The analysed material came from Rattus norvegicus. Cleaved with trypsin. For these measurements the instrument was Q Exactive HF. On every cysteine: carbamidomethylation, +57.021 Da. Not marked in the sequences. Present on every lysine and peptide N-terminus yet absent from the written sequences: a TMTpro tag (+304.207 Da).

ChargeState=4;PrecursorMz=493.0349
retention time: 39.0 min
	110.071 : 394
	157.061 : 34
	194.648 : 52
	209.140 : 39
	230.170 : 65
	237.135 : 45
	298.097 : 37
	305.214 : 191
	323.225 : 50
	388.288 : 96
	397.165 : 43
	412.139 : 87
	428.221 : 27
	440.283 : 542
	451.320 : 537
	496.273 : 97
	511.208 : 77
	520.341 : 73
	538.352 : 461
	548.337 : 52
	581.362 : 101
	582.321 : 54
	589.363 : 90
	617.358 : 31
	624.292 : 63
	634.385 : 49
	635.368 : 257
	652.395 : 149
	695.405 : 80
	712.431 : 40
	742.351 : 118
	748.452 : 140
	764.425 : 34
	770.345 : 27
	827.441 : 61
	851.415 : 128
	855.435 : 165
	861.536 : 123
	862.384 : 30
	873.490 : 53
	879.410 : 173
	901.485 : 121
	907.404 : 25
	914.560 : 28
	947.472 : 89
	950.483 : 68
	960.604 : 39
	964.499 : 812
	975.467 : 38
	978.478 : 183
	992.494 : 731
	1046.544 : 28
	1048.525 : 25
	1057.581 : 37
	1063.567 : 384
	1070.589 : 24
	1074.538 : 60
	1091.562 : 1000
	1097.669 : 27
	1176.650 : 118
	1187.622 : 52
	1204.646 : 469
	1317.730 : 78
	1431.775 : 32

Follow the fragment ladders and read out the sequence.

Converting the precursor at m/z 493.0349 (4+) to neutral mass gives 1968.110 Da.

For the y series, read from the C-terminus and start from water plus a proton (19.018):
y1 451.320: +432.302 = K(+304.21)
y2 538.352: +87.032 = S
y3 652.395: +114.043 = N
Last y -> MH+ (whole peptide): 1316.72 = an unread stretch

The b-ion series, read from the N-terminus, with a start of 1.007 (one proton):
b2 581.362: +580.355 = a gap that may be L/I + Y, after taking off the terminal +304.21 (this step gives no order)
b3 695.405: +114.043 = N
b4 855.435: +160.030 = C(+57.02)
b5 992.494: +137.059 = H
b6 1091.562: +99.068 = V
b7 1204.646: +113.084 = L/I
b8 1317.730: +113.084 = L/I
b9 1431.775: +114.045 = N
Delta mass, final b ion to full peptide (MH+ minus water): 519.33 = a gap that may be K(+304.21) + S (this step gives no order)

Putting the steps together: <gap 580.355>NCHVLLNSK. This is not a full sequence. Each L may be isoleucine.

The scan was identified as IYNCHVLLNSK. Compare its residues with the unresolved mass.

580.355 = (+304.21)-IY (calculated 580.355)
Total: 1968.111 Da calculated, 1968.110 Da from the precursor.

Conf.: secure, 99%
Matched peaks:
mz,ion
110.071,imm(H)
209.140,int HV-CO
237.135,int HV
298.097,int CH
305.214,whole tag
397.165,int CHV
412.139,int NCH
451.320,y1
511.208,int NCHV
520.341,y2-H2O
538.352,y2
581.362,b2
634.385,y3-H2O
635.368,y3-NH3
652.395,y3
695.405,b3
748.452,y4-NH3
827.441,a4
855.435,b4
861.536,y5-NH3
960.604,y6-NH3
964.499,a5
975.467,b5-NH3
992.494,b5
1063.567,a6
1074.538,b6-NH3
1091.562,b6
1097.669,y7-NH3
1176.650,a7
1187.622,b7-NH3
1204.646,b7
1317.730,b8
1431.775,b9